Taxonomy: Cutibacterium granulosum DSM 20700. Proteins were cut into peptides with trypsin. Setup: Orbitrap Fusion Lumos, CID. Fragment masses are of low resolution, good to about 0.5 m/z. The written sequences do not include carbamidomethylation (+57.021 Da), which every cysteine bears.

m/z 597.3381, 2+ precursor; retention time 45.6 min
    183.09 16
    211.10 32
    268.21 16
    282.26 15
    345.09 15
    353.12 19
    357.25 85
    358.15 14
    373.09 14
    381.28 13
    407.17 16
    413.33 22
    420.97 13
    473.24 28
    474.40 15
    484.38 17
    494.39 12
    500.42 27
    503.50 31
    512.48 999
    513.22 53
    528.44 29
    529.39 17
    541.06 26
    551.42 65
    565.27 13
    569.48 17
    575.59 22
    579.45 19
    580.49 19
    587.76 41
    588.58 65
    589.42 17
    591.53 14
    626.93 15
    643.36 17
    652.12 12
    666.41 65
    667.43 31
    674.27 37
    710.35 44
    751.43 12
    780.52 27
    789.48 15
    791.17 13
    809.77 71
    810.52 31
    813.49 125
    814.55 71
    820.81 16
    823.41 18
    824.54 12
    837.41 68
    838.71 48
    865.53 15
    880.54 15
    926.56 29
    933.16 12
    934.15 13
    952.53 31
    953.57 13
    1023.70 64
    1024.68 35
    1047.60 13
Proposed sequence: GLPLFDGHPLK
Probability correct: 99%
PTMs: none; Molecular formula: C57H88N14O14; Precursor error: +1.0 ppm; Explained intensity: 63%; Backbone bonds with an ion: 6 of 10
Identified fragments: y9^2 = 512.48, y7 = 813.49, y3 = 357.25, y7 iso1 = 814.55, b8 = 837.41, p-H2O^2 = 588.58, y6 = 666.41, y5 = 551.42, y9 = 1023.70, y9 iso1 = 1024.68, y6 iso1 = 667.43, y8 = 926.56, b5 = 528.44, a5 = 500.42, y3 iso1 = 358.15